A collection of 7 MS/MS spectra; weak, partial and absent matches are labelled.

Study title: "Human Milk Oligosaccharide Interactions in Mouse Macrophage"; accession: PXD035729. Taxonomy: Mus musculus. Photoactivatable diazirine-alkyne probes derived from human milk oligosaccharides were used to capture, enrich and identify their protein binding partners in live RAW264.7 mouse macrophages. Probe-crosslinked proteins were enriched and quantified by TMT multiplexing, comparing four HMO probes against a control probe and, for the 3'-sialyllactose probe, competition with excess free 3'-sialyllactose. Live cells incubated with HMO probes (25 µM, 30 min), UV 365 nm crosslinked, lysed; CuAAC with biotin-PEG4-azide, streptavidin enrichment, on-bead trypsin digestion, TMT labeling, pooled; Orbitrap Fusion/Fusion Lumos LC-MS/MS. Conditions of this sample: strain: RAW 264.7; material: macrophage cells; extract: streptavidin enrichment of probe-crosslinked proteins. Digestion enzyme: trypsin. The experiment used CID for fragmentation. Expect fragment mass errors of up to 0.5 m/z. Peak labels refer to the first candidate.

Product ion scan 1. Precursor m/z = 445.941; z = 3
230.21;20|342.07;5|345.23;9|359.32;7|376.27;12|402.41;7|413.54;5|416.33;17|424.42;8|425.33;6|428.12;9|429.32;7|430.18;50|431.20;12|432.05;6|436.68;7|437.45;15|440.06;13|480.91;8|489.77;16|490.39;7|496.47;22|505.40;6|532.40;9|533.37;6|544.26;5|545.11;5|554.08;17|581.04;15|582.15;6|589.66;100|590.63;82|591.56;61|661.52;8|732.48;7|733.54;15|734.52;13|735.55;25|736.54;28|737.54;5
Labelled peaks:
376.27 y1 +K[TMT6plex]
732.48 y4 +ENI
416.33 y5++ +V
505.40 b2 +K[TMT6plex]M[Oxidation]
733.54 b4 +VE
424.42 b5++ +N
480.91 b6++ or y6-H2O++
440.06 prec-H2O+++
Suggested sequence: K[TMT6plex]M[Oxidation]VENIK[TMT6plex]
Confidence in the match: toss-up, 55%
Other contenders: -

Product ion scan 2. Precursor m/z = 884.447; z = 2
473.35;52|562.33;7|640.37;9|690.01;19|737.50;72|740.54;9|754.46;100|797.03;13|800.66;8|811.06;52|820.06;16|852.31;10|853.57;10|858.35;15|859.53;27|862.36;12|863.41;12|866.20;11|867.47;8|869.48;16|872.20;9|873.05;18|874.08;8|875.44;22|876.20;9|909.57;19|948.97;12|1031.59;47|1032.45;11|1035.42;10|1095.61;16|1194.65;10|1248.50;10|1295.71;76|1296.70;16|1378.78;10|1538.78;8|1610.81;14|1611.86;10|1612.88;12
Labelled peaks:
737.50 y6
909.57 y8 +GD
1095.61 y10 +GE
1194.65 y11 +V
1295.71 y12 +T
473.35 b3 +[TMT6plex]-AGD
859.53 b7
1031.59 b9 +GD
875.44 prec-H2O++
1032.45 b9 isotope
1296.70 y12 isotope
Suggested sequence: [TMT6plex]-AGDTVGEGDLLVELE with a sodium ion in place of a proton (+21.982 Da); the site is not settled
Confidence in the match: toss-up, 40%
Other contenders: -

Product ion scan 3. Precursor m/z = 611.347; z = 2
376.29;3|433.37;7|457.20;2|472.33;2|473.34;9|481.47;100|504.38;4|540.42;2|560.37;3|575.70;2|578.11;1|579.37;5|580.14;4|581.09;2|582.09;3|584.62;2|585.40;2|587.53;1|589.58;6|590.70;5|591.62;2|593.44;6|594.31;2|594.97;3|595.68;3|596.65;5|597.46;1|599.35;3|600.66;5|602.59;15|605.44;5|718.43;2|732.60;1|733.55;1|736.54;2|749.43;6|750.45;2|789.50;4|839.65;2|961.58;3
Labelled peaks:
376.29 y1 +K[TMT6plex]
433.37 y2 +G
504.38 y3 +A
605.44 y4 +T
736.54 y5 +M
961.58 y7 +PQ
481.47 y7++
789.50 b7
599.35 b5-H2O
602.59 prec-H2O++
Suggested sequence: FIPQMTAGK[TMT6plex]
Confidence in the match: near certain, 99%
Other contenders: -
Theoretical neutral mass: 1220.6790 Da; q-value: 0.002; Source protein: Long-chain specific acyl-CoA dehydrogenase, mitochondrial (Acadl, P51174); Location: 157-165; Order taken from the database: F1-I2, P3-Q4

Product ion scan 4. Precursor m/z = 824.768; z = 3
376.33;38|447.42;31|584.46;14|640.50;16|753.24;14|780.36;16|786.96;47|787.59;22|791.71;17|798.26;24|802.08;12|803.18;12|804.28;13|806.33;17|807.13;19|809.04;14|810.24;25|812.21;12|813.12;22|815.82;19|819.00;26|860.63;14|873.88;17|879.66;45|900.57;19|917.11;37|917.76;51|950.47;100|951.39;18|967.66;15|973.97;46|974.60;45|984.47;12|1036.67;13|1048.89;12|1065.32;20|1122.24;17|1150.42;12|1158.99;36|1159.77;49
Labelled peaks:
376.33 y1 +K[TMT6plex]
640.50 y3 +TY
753.24 y4 +L
900.57 y5 +F
810.24 y11++
873.88 y13++ +GA
1036.67 y16++ +PVE
1065.32 y17++ +G
786.96 b13++
860.63 b14++ +F
917.11 b15++ +L
967.66 b16++ +T
1048.89 b17++ +Y
984.47 b8-NH3
819.00 prec-H2O+++
Suggested sequence: [TMT6plex]-NGPVEGAFTVFSDFLTYK[TMT6plex] plus a sodium ion in place of a proton (+21.982 Da), site not determined
Confidence in the match: toss-up, 40%
Other contenders: -

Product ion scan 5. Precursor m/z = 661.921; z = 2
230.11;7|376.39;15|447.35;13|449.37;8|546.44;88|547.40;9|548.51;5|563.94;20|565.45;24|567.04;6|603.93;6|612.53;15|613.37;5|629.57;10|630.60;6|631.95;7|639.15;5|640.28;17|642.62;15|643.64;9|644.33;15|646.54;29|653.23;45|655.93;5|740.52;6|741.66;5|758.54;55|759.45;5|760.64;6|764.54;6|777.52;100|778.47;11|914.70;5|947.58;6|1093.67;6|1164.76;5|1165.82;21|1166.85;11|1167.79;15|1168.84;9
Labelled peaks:
376.39 y1 +K[TMT6plex]
447.35 y2 +A
546.44 y3 +V
758.54 y5 +PD
914.70 y6 +R
563.94 y8++ +VI
612.53 y9++ +P
565.45 b5
777.52 b7 +PD
947.58 b9 +VA
740.52 y5-H2O
644.33 b6-H2O or y4-NH3
653.23 prec-H2O++
778.47 b7 isotope
Suggested sequence: VPVIRPDVAK[TMT6plex]
Confidence in the match: near certain, 99%
Other contenders: -
Theoretical neutral mass: 1321.8285 Da; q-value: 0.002; Source protein: Propionyl-CoA carboxylase alpha chain, mitochondrial (Pcca, Q91ZA3); Location: 545-554; Order taken from the database: V3-I4, P6-D7

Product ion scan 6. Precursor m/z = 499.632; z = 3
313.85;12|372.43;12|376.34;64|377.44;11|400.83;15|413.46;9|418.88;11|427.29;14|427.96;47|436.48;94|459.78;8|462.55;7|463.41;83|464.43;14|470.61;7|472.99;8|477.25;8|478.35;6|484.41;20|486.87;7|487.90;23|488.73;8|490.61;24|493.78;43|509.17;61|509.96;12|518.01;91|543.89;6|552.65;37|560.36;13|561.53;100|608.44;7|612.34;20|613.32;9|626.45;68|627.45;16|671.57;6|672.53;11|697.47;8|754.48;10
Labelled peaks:
376.34 y1 +K[TMT6plex]
463.41 y2 +S
626.45 y3 +Y
313.85 y3++
697.47 y4 +A
754.48 y5 +G
413.46 y6++ +A
470.61 y7++ +N
672.53 b4
372.43 b5++ +A
400.83 b6++ +G
436.48 b7++ +A
518.01 b8++ +Y
561.53 b9++ +S
608.44 y3-H2O
427.29 b2-H2O or b7-H2O++
493.78 prec-H2O+++
377.44 y1 isotope
464.43 y2 isotope
627.45 y3 isotope
Suggested sequence: K[TMT6plex]SLNAGAYSK[TMT6plex]
Confidence in the match: toss-up, 50%
Other contenders: [TMT6plex]-KSLNAGAYSK[TMT6plex], toss-up, 40%
Source protein: Palmitoyl-protein thioesterase 1 (Ppt1, O88531); Location: 165-174

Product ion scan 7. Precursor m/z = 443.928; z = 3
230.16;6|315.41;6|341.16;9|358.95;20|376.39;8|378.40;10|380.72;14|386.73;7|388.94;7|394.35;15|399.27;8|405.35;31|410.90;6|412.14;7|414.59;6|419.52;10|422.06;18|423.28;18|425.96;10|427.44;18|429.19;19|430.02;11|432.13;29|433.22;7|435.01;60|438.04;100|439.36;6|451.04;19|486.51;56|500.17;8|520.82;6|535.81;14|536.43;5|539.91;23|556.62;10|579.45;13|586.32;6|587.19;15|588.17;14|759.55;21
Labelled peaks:
315.41 y3++ +K[TMT6plex]PR
394.35 y5++ +AS
451.04 y6++ +I
486.51 y7++ +A
535.81 y8++ +V
579.45 y9++ +S
386.73 y9+++
341.16 b4-H2O
412.14 b5-H2O
520.82 b9-H2O++
358.95 y4++ or b4
438.04 prec-H2O+++
Suggested sequence: DGSVAIASK[TMT6plex]PR
Confidence in the match: near certain, 99%
Other contenders: -
Theoretical neutral mass: 1328.7615 Da; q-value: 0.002; Source protein: Succinyl-CoA:3-ketoacid coenzyme A transferase 1, mitochondrial (Oxct1, Q9D0K2); Location: 177-187; Order taken from the database: D1-G2, A7-S8, K9-R11